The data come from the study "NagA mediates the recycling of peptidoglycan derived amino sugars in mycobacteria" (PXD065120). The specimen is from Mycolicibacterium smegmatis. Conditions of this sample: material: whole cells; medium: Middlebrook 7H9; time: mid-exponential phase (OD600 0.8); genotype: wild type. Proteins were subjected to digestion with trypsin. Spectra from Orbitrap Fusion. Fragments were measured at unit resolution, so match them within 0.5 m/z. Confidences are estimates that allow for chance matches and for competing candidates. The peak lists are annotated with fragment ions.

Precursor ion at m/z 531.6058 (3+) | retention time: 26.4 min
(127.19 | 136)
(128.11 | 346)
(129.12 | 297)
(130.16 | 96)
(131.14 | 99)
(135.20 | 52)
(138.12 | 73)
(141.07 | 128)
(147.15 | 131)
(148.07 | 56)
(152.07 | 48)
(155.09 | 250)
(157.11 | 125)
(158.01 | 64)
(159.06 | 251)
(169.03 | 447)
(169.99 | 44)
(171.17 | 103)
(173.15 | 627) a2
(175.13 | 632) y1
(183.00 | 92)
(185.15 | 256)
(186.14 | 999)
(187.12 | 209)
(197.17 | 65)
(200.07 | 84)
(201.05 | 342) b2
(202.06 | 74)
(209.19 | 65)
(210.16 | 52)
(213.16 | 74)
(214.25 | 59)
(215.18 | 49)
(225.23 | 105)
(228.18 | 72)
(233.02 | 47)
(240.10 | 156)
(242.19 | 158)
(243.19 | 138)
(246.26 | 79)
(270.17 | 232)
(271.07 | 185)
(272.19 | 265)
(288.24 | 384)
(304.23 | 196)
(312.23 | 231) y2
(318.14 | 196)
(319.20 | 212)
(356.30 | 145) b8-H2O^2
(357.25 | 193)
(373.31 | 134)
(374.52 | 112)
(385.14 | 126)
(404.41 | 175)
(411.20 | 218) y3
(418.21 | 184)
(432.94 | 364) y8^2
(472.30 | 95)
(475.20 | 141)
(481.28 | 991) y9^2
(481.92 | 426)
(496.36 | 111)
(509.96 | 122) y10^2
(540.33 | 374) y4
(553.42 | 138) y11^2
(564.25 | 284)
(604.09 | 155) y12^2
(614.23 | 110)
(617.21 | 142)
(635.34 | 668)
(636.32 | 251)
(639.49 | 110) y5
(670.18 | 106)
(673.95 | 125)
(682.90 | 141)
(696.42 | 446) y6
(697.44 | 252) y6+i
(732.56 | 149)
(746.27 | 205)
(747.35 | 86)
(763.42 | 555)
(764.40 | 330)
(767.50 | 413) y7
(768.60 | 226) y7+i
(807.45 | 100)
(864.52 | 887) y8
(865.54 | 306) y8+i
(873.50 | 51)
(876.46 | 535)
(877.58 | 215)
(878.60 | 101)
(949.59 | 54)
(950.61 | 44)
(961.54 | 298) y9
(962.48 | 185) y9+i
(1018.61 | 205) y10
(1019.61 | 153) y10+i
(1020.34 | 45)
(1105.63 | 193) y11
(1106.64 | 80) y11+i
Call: VTGETSGPPAGVEVHR (99%)
PTMs: none | Precursor error: +0.1 ppm | Cleavages seen: 13 of 15 | Protein match: Acetyltransferase, GNAT family (MSMEI_0973, I7FF19) | Protein positions: 130-145 | Protein's organism: Mycolicibacterium smegmatis | Precursor neutral mass: 1591.796 Da